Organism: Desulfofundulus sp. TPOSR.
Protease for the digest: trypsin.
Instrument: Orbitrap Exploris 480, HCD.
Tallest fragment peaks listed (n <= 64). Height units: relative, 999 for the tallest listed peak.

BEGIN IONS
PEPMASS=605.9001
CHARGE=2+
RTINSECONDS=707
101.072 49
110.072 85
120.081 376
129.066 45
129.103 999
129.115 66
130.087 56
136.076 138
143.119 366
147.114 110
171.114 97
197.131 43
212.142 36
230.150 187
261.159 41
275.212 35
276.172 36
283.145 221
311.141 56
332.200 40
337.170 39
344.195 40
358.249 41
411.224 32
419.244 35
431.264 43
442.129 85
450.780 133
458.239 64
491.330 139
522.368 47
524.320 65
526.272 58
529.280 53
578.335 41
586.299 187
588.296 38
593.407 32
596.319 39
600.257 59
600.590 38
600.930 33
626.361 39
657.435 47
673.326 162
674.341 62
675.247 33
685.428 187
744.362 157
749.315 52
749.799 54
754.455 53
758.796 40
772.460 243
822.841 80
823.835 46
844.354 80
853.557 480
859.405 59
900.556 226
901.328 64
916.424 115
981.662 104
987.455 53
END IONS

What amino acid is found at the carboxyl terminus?
The residue is lysine (K).

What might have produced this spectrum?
{"TKKPVLLVANK": "secure"}

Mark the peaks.
129.103 [y1-H2O], 130.087 [y1-NH3], 147.114 [y1], 212.142 [b2-H2O], 230.150 [b2], 261.159 [y2], 332.200 [y3], 358.249 [b3], 431.264 [y4], 491.330 [y9++], 657.435 [y6], 853.557 [y8], 981.662 [y9]
Apparently also in the isolation window: YFKSPEIAKK [z=2] - 275.212 [y2], 311.141 [b2], 526.272 [b4], 685.428 [y6], 772.460 [y7], 900.556 [y8]